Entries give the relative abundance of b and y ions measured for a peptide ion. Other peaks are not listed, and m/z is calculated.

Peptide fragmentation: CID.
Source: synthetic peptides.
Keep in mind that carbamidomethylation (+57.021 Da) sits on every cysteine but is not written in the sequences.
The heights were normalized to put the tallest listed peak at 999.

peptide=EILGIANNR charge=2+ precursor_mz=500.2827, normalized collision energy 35
175.119[6] = y1
243.134[100] = b2
289.162[26] = y2
294.167[8] = y5 2+
322.677[7] = y6 2+
356.218[51] = b3
379.219[335] = y7 2+
403.205[159] = y3
413.239[53] = b4
435.761[6] = y8 2+
474.242[999] = y4
526.324[144] = b5
587.326[95] = y5
597.361[35] = b6
644.347[327] = y6
711.404[6] = b7
757.432[196] = y7
825.446[2] = b8
870.516[1] = y8

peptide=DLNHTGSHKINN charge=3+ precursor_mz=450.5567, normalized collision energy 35
133.061[35] = y1
229.118[209] = b2
247.104[38] = y2
291.138[11] = b5 2+
313.174[110] = y5 2+
319.648[6] = b6 2+
343.161[26] = b3
356.690[23] = y6 2+
360.188[22] = y3
363.164[80] = b7 2+
385.201[83] = y7 2+
431.694[87] = b8 2+
435.725[213] = y8 2+
480.220[49] = b4
488.283[142] = y4
495.741[298] = b9 2+
504.254[275] = y9 2+
552.283[879] = b10 2+
561.276[999] = y10 2+
581.268[31] = b5
609.305[596] = b11 2+
617.818[17] = y11 2+
625.342[56] = y5
638.289[22] = b6
712.374[12] = y6
725.321[42] = b7
769.395[53] = y7
862.380[10] = b8
870.443[35] = y8
990.475[3] = b9

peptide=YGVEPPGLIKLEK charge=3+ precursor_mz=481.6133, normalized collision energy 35
147.113[6] = y1
195.123[1] = y3 2+
221.092[153] = b2
259.171[2] = y4 2+
276.155[8] = y2
315.713[1] = y5 2+
320.160[79] = b3
372.255[3] = y6 2+
389.239[7] = y3
400.766[1] = y7 2+
449.203[135] = b4
449.292[135] = y8 2+
497.818[999] = y9 2+
517.334[11] = y4
527.800[1] = b10 2+
546.256[6] = b5
562.340[199] = y10 2+
584.342[2] = b11 2+
611.874[190] = y11 2+
630.419[13] = y5
640.385[302] = y12 2+
643.309[2] = b6
648.864[6] = b12 2+
700.330[10] = b7
743.503[1] = y6
800.524[6] = y7
813.414[6] = b8
897.577[13] = y8
926.498[3] = b9
994.630[15] = y9
1123.672[1] = y10

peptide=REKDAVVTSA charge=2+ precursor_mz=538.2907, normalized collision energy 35
177.087[71] = y2
278.135[233] = y3
286.151[42] = b2
350.193[31] = b6 2+
377.203[116] = y4
399.727[192] = b7 2+
414.246[81] = b3
450.251[325] = b8 2+
460.240[2] = y9 2+
476.271[262] = y5
493.767[403] = b9 2+
529.273[702] = b4
547.309[15] = y6
600.310[53] = b5
662.336[4] = y7
699.378[421] = b6
790.430[12] = y8
798.447[999] = b7
899.495[77] = b8
919.473[8] = y9
986.527[2] = b9

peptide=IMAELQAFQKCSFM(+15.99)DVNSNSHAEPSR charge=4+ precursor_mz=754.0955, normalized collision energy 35
245.132[21] = b2
261.796[6] = y7 3+
262.151[6] = y2
280.145[10] = y5 2+
299.811[2] = y8 3+
316.169[20] = b3
359.204[32] = y3
366.836[8] = y10 3+
392.191[6] = y7 2+
399.858[8] = y11 3+
438.201[10] = y12 3+
445.212[24] = b4
449.212[11] = y8 2+
487.213[16] = y13 3+
488.246[21] = y4
492.728[24] = y9 2+
536.235[58] = y14 3+
549.750[51] = y10 2+
558.296[30] = b5
559.283[23] = y5
565.246[40] = y15 3+
580.810[24] = b10 2+
599.284[44] = y11 2+
618.590[12] = y16 3+
656.797[114] = y12 2+
660.826[38] = b11 2+
661.288[136] = y17 3+
686.354[36] = b6
696.342[53] = y6
704.342[70] = b12 2+
730.315[170] = y13 2+
757.391[1] = b7
776.676[121] = y20 3+
783.374[17] = y7
803.849[153] = y14 2+
819.362[183] = y21 3+
842.712[16] = b22 3+
847.365[94] = y15 2+
851.393[51] = b14 2+
857.057[136] = y22 3+
885.726[13] = b23 3+
897.417[14] = y8
900.071[44] = y23 3+
904.460[39] = b8
908.907[32] = b15 2+
918.077[53] = b24 3+
923.750[999] = y24 3+
927.381[66] = y16 2+
958.441[29] = b16 2+
967.430[163] = y25 3+
991.428[8] = y17 2+
1015.463[21] = b17 2+
1032.518[30] = b9
1055.458[4] = y18 2+
1098.492[8] = y10
1159.516[6] = b20 2+
1160.613[13] = b10
1164.510[3] = y20 2+
1197.561[7] = y11
1228.540[5] = y21 2+
1263.564[10] = b22 2+
1285.082[1] = y22 2+
1312.588[4] = y12
1320.644[5] = b11
1328.085[2] = b23 2+
1349.603[2] = y23 2+
1407.676[9] = b12
1459.623[1] = y13
1554.744[1] = b13

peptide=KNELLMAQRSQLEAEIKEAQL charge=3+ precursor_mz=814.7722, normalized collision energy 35
243.140[28] = b4 2+
243.145[28] = b2
260.160[17] = y2
331.198[17] = y3
351.213[22] = y6 2+
365.202[5] = b6 2+
372.188[23] = b3
400.720[2] = b7 2+
451.253[23] = y8 2+
460.240[17] = y4
485.272[37] = b4
515.774[5] = y9 2+
542.800[33] = b9 2+
572.316[26] = y10 2+
586.316[42] = b10 2+
588.335[120] = y5
598.356[72] = b5
636.346[17] = y11 2+
650.346[102] = b11 2+
679.862[11] = y12 2+
701.419[158] = y6
706.888[166] = b12 2+
729.396[90] = b6
757.912[94] = y13 2+
771.409[486] = b13 2+
800.433[83] = b7
806.927[81] = b14 2+
821.942[8] = y14 2+
830.462[55] = y7
857.460[275] = y15 2+
871.449[568] = b15 2+
901.499[130] = y8
922.980[439] = y16 2+
927.991[851] = b16 2+
928.492[851] = b8
979.522[381] = y17 2+
992.038[171] = b17 2+
1030.542[88] = y9
1036.064[210] = y18 2+
1056.560[196] = b18 2+
1084.593[79] = b9
1092.078[472] = b19 2+
1100.586[269] = y19 2+
1143.626[48] = y10
1156.107[112] = b20 2+
1157.607[999] = y20 2+
1171.625[30] = b10
1271.684[13] = y11
1299.684[17] = b11
1358.716[14] = y12
1412.768[10] = b12
1514.817[6] = y13
1541.810[10] = b13
1612.848[8] = b14
1642.876[2] = y14
1713.913[4] = y15
1741.890[4] = b15
1854.974[5] = b16

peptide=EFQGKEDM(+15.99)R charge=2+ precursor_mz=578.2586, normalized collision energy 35
175.119[89] = y1
277.118[42] = b2
283.616[22] = y4 2+
322.154[946] = y2
347.663[21] = y5 2+
360.172[25] = b6 2+
376.174[32] = y6 2+
405.177[38] = b3
437.181[162] = y3
440.203[42] = y7 2+
462.198[62] = b4
513.737[545] = y8 2+
566.224[783] = y4
590.293[20] = b5
694.319[93] = y5
719.336[105] = b6
751.340[344] = y6
834.363[999] = b7
879.399[68] = y7
981.398[49] = b8
1026.467[19] = y8

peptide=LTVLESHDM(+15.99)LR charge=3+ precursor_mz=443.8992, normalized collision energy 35
175.119[16] = y1
215.139[137] = b2
218.123[1] = y3 2+
288.203[6] = y2
314.207[15] = b3
344.166[21] = y5 2+
387.682[75] = y6 2+
427.292[46] = b4
435.238[376] = y3
448.230[1] = b8 2+
508.745[267] = y8 2+
521.747[4] = b9 2+
550.265[27] = y4
556.334[7] = b5
558.279[999] = y9 2+
578.289[4] = b10 2+
643.366[6] = b6
687.324[9] = y5
774.356[6] = y6
780.425[1] = b7
903.399[1] = y7
1016.483[1] = y8
1042.487[1] = b9

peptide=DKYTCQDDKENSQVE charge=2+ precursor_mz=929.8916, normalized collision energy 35
375.187[16] = y3
407.193[93] = b3
417.204[1] = y7 2+
456.182[3] = b7 2+
462.219[26] = y4
508.240[108] = b4
532.231[6] = y9 2+
576.262[21] = y5
577.743[14] = b9 2+
596.260[5] = y10 2+
642.264[13] = b10 2+
668.271[144] = b5
676.275[7] = y11 2+
699.286[69] = b11 2+
705.305[31] = y6
726.799[25] = y12 2+
742.802[49] = b12 2+
796.329[127] = b6
806.831[386] = b13 2+
808.331[25] = y13 2+
833.400[361] = y7
856.365[999] = b14 2+
872.378[384] = y14 2+
911.356[393] = b7
948.427[217] = y8
1026.383[370] = b8
1063.454[129] = y9
1154.478[174] = b9
1191.512[53] = y10
1283.521[107] = b10
1351.543[120] = y11
1397.564[141] = b11
1452.591[171] = y12
1484.596[72] = b12
1612.654[19] = b13
1615.654[90] = y13
1711.723[1] = b14

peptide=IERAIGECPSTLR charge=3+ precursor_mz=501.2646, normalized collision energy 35
175.119[11] = y1
195.129[1] = y3 2+
200.121[3] = b3 2+
243.134[23] = b2
287.171[348] = y5 2+
288.203[16] = y2
292.182[13] = b5 2+
320.692[4] = b6 2+
367.187[222] = y6 2+
385.214[73] = b7 2+
389.251[47] = y3
399.235[26] = b3
431.708[16] = y7 2+
460.219[64] = y8 2+
465.229[928] = b8 2+
470.272[30] = b4
476.283[83] = y4
513.755[18] = b9 2+
516.761[11] = y9 2+
552.279[8] = y10 2+
557.271[21] = b10 2+
573.336[999] = y5
583.356[119] = b5
607.795[12] = b11 2+
630.330[85] = y11 2+
640.378[34] = b6
664.337[8] = b12 2+
694.851[34] = y12 2+
733.366[88] = y6
769.420[153] = b7
862.409[3] = y7
919.430[14] = y8
929.451[145] = b8
1026.504[1] = b9
1032.514[1] = y9
1113.536[1] = b10

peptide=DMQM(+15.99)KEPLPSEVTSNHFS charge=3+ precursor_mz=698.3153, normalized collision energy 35
247.075[11] = b2
253.118[39] = y2
296.130[23] = y5 2+
375.133[37] = b3
390.157[41] = b6 2+
390.177[41] = y3
396.188[35] = y7 2+
438.683[88] = b7 2+
495.225[486] = b8 2+
504.220[95] = y4
504.225[95] = y9 2+
522.169[67] = b4
543.752[411] = b9 2+
552.751[999] = y10 2+
587.268[286] = b10 2+
591.252[250] = y5
609.293[127] = y11 2+
650.264[83] = b5
651.789[177] = b11 2+
657.820[350] = y12 2+
692.300[48] = y6
701.323[13] = b12 2+
722.341[46] = y13 2+
751.847[263] = b13 2+
779.306[140] = b6
786.389[124] = y14 2+
791.368[168] = y7
795.363[135] = b14 2+
852.384[77] = b15 2+
859.906[146] = y15 2+
876.359[55] = b7
920.411[226] = y8
920.914[226] = b16 2+
923.936[72] = y16 2+
989.443[791] = b8
989.456[791] = y17 2+
994.448[191] = b17 2+
1007.443[77] = y9
1086.496[63] = b9
1104.496[324] = y10
1173.528[14] = b10
1217.580[11] = y11
1302.570[7] = b11
1314.632[5] = y12
1401.639[1] = b12

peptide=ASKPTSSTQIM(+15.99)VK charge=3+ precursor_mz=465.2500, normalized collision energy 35
147.113[37] = y1
159.076[38] = b2
197.112[4] = y3 2+
243.140[22] = b5 2+
246.181[73] = y2
253.654[29] = y4 2+
286.656[33] = b6 2+
287.171[106] = b3
317.683[164] = y5 2+
330.172[59] = b7 2+
368.207[421] = y6 2+
380.695[322] = b8 2+
384.224[6] = b4
393.217[578] = y3
411.723[158] = y7 2+
444.725[816] = b9 2+
485.272[47] = b5
501.267[135] = b10 2+
505.763[5] = y9 2+
506.301[999] = y4
554.289[152] = y10 2+
572.304[186] = b6
574.784[83] = b11 2+
618.337[291] = y11 2+
624.319[270] = b12 2+
634.359[829] = y5
659.336[212] = b7
661.853[80] = y12 2+
735.407[134] = y6
760.384[160] = b8
822.439[18] = y7
888.442[36] = b9
909.471[1] = y8
1001.526[1] = b10
1010.519[1] = y9
1107.571[1] = y10
1148.562[1] = b11

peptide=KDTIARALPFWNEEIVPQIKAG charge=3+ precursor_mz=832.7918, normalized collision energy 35
244.129[4] = b2
265.153[1] = b5 2+
275.171[38] = y3
307.187[9] = y6 2+
343.203[2] = b6 2+
345.177[3] = b3
378.722[4] = b7 2+
388.255[23] = y4
413.263[6] = y8 2+
435.264[31] = b8 2+
458.261[5] = b4
483.790[5] = b9 2+
516.314[7] = y5
529.298[6] = b5
542.306[7] = y10 2+
557.324[28] = b10 2+
599.327[8] = y11 2+
613.367[470] = y6
650.364[85] = b11 2+
685.399[19] = b6
692.367[13] = y12 2+
707.385[91] = b12 2+
712.435[139] = y7
756.436[22] = b7
765.901[11] = y13 2+
771.907[168] = b13 2+
814.428[120] = y14 2+
825.519[13] = y8
836.428[34] = b14 2+
869.520[212] = b8
892.970[299] = b15 2+
906.488[5] = y16 2+
942.504[999] = b16 2+
954.562[86] = y9
966.573[7] = b9
984.539[13] = y17 2+
991.031[26] = b17 2+
1020.057[12] = y18 2+
1055.060[178] = b18 2+
1076.599[14] = y19 2+
1083.604[57] = y10
1111.602[501] = b19 2+
1113.641[54] = b10
1127.123[87] = y20 2+
1175.650[36] = b20 2+
1184.637[197] = y21 2+
1197.647[50] = y11
1299.721[31] = b11
1383.727[13] = y12
1413.764[5] = b12
1530.795[5] = y13
1542.806[4] = b13
1627.848[10] = y14
1671.849[2] = b14
1740.932[1] = y15
1784.933[2] = b15
1811.969[1] = y16
1884.001[9] = b16

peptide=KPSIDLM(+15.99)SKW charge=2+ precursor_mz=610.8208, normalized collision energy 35
205.097[360] = y1
226.155[360] = b2
271.153[15] = b5 2+
313.187[25] = b3
333.192[81] = y2
398.189[54] = y6 2+
401.212[19] = b7 2+
420.224[149] = y3
426.271[209] = b4
454.731[27] = y7 2+
498.247[66] = y8 2+
508.776[999] = b9 2+
541.298[554] = b5
546.773[739] = y9 2+
567.260[116] = y4
654.382[221] = b6
680.344[404] = y5
795.371[265] = y6
801.417[745] = b7
888.450[664] = b8
908.455[133] = y7
995.487[372] = y8
1016.544[795] = b9
1092.539[566] = y9